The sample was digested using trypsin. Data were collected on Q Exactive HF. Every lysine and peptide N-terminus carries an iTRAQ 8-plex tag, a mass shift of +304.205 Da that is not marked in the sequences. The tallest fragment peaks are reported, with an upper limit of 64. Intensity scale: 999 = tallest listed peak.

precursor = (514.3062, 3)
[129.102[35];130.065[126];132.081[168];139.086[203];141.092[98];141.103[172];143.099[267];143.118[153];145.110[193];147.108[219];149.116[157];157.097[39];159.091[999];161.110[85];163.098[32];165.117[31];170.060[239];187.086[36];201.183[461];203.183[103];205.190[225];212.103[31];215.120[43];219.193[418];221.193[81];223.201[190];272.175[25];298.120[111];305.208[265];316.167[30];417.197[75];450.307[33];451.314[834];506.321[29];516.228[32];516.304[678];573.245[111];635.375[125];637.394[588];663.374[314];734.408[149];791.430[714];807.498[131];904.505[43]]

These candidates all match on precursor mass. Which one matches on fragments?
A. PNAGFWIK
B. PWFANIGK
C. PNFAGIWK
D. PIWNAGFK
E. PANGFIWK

PNFAGIWK, candidate C. Per candidate, the matched b and y ions number 3 for A, 1 for B, 8 for C, 1 for D and 4 for E.

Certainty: 0.99
Fragment annotation: 159.091 is imm W; 305.208 is cleaved tag; 451.314 is y1; 516.304 is b2; 635.375 is a3; 637.394 is y2; 663.374 is b3; 734.408 is b4; 791.430 is b5; 807.498 is y4; 904.505 is b6